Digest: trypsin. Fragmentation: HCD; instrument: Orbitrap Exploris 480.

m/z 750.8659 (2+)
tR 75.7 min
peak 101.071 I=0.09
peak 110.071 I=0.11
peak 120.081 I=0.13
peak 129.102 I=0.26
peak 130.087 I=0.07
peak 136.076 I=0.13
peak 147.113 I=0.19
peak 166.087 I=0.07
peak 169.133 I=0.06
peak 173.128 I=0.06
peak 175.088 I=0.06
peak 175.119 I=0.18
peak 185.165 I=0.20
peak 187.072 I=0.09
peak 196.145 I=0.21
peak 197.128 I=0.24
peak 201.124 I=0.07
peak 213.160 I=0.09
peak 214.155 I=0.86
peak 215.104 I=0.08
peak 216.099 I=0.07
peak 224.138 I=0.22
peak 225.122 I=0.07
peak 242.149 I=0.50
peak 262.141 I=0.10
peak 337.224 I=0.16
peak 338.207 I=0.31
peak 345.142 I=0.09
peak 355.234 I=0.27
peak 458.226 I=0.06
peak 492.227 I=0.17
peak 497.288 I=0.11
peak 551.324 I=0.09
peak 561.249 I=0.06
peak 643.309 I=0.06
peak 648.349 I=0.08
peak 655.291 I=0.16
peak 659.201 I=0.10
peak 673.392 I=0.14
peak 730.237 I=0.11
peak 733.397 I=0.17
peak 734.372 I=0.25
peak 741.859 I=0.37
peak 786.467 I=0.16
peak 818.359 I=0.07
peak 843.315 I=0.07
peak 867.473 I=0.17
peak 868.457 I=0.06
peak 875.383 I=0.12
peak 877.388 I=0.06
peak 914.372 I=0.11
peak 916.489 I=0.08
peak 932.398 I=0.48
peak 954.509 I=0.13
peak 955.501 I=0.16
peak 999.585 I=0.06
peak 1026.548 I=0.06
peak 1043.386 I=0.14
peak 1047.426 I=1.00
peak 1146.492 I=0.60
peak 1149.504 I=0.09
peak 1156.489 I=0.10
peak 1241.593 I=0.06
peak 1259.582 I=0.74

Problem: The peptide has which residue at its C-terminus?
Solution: Lysine, K.

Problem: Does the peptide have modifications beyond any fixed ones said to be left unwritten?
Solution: No modification to report.

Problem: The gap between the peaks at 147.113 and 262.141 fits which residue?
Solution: The two peaks differ by 115.028; this matches aspartate (D), residue mass 115.027.

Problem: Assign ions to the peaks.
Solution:
- y1, 147.113
- y2, 262.141
- y4, 492.227
- y5, 655.291
- y6, 818.359
- y7, 875.383
- y8, 932.398
- y9, 1047.426
- y10, 1146.492
- y11, 1259.582
- b2, 242.149
- b3, 355.234
- y1-H2O, 129.102
- y1-NH3, 130.087
- b2-H2O, 224.138
- b2-NH3, 225.122
- b3-H2O, 337.224
- b3-NH3, 338.207
- b5-H2O, 551.324
- a1, 101.071
- a2, 214.155
- parent-H2O(2+), 741.859
- int(LV-CO), 185.165
- int(LV), 213.160
- int(VD), 215.104
- imm Y, 136.076

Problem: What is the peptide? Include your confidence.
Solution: QILVDGGYYTEDK (0.99)

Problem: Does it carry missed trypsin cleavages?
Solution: Zero missed sites.

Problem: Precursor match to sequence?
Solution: The mass error is +1.9 ppm, as the calculated m/z is 750.8645.

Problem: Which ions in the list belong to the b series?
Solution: b2 and b3.